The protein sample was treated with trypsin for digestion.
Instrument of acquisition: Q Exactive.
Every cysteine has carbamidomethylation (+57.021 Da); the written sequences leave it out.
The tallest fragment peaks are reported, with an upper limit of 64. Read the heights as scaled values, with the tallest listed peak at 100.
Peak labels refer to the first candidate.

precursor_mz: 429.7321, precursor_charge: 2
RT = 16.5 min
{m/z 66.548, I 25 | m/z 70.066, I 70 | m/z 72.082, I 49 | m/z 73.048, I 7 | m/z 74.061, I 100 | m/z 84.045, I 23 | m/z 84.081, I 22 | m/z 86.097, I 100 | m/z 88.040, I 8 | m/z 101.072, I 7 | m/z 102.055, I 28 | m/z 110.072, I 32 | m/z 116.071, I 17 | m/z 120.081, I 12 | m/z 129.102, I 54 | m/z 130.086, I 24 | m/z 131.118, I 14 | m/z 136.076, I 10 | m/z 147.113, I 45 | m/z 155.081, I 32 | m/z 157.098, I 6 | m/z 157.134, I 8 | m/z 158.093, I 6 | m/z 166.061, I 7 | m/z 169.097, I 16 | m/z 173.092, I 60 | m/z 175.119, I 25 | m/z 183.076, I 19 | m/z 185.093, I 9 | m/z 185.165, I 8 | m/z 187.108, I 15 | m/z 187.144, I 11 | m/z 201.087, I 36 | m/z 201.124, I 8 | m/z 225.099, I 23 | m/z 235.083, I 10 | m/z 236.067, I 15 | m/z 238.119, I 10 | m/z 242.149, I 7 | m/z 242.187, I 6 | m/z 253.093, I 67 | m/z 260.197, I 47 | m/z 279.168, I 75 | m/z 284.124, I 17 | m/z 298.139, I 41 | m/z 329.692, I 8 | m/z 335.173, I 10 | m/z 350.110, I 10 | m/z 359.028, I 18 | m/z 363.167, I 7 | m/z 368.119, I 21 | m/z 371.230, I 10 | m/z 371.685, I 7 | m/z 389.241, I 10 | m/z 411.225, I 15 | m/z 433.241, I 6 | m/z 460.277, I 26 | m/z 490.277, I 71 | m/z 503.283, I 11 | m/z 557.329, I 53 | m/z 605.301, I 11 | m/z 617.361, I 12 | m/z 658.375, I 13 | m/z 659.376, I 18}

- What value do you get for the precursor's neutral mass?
  Applying (m/z − 1.00728) × 2 yields 857.450 Da.

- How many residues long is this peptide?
  It contains 8 residues.

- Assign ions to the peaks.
  147.113: y1 | 260.197: y2 | 389.241: y3 | 460.277: y4 | 557.329: y5 | 279.168: y5^2 | 658.375: y6 | 329.692: y6^2 | 201.087: b2 | 129.102: y1-H2O | 130.086: y1-NH3 | 242.187: y2-H2O | 371.230: y3-H2O | 183.076: b2-H2O | 284.124: b3-H2O | 102.055: a1 | 173.092: a2 | 169.097: internal-PA | 298.139: internal-PAE | 411.225: internal-PAEL | 70.066: imm(P) | 74.061: imm(T) | 84.045: imm(E-H2O) | 84.081: imm(K-NH3) | 86.097: imm(L/I)

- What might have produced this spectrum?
  EATPAELK
ID confidence: 0.99
Could also be: none

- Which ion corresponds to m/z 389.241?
  The peak at m/z 389.241 is y3: the last 3 residues (ELK), charge 1+.

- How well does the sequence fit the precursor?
  By calculation the m/z is 429.7320, which means an error of +0.2 ppm.